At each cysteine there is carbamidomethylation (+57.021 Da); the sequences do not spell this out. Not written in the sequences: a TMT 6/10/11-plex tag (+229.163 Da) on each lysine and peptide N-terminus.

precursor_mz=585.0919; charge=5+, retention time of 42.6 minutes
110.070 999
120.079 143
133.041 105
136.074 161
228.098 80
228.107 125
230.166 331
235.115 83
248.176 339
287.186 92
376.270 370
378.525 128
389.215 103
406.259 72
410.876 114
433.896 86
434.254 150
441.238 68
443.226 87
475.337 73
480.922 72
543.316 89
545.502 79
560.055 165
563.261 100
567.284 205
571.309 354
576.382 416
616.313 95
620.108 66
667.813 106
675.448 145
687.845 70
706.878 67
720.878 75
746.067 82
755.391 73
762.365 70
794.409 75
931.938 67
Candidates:
1. GFHPHGRDPPLFCDCSHVTVK: very high
Formula: C124[13C]8H199N35[15N]2O34S2; Monoisotopic mass: 2920.4631 Da; Backbone bonds with an ion: 13 of 20; From protein: STAM-binding protein (Stambp, Q9CQ26); Residues: 394-414; Taxon: Mus musculus; Neutral mass: 2920.423 Da; Stretches of unproven order: P4-D8, C13-D14, C15-H17
Explained peaks: y1 376.27 | y2 475.34 | y3 576.38 | y4 675.45 | y9²⁺ 667.81 | b1 287.19 | b2 434.25 | b3 571.31 | b8²⁺ 567.28 | b8³⁺ 378.53 | b9³⁺ 410.88 | b10³⁺ 443.23 | b11²⁺ 720.88 | b11³⁺ 480.92 | b12²⁺ 794.41 | b14²⁺ 931.94 | a2 406.26 | a3 543.32 | int HP 235.12 | int PHGRD 563.26 | H immonium 110.07 | F immonium 120.08 | C(cam) immonium 133.04 | whole tag 230.17

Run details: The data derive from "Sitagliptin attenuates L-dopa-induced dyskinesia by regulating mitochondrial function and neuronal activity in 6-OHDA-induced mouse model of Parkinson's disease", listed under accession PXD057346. The biological source of the sample is Mus musculus. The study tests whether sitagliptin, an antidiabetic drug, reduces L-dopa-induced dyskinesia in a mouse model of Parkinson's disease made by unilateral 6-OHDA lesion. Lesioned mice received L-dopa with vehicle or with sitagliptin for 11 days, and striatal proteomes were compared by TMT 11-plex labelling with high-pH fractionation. Sample conditions: run type: fraction series; material: striatum; mixed conditions: vehicle + L-dopa and sitagliptin + L-dopa; fraction: fraction 07. Protease for the digest: trypsin. The instrument in this experiment was Orbitrap Exploris 240; ions were fragmented by HCD.